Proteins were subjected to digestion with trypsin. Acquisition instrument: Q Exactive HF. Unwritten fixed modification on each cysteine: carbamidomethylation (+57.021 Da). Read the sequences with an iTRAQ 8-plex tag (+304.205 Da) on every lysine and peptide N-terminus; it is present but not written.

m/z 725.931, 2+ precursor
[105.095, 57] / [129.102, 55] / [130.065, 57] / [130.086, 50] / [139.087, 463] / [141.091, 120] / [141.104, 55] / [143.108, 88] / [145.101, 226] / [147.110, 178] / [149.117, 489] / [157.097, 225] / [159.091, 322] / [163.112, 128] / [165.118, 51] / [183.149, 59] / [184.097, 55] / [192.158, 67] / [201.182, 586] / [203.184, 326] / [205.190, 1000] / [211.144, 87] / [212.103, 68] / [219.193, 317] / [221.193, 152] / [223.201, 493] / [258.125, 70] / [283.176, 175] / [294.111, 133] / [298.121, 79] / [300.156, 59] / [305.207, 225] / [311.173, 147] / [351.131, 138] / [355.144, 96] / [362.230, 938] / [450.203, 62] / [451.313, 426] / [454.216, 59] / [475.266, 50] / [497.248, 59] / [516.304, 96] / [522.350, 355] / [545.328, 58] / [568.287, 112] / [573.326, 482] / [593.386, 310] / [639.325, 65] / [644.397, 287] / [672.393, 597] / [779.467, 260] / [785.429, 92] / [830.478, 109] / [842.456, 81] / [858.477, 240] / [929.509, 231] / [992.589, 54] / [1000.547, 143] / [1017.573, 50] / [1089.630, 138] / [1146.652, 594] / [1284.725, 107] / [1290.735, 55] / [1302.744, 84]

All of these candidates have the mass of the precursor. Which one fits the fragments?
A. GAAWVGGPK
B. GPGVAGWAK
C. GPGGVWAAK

Candidate C.

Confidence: 0.99
Ions assigned: 362.23 = b(1), 672.39 = b(5), 573.33 = b(4), 451.31 = y(1), 522.35 = y(2), 159.09 = immonium W, 593.39 = y(3), 644.40 = a(5), 779.47 = y(4), 858.48 = b(6), 929.51 = b(7), 1000.55 = b(8), 1089.63 = y(8), 568.29 = int PGGVWA, 830.48 = a(6), 516.30 = b(3), 212.10 = int PGG, 497.25 = int PGGVW, 545.33 = y(8)(2+), 992.59 = y(7)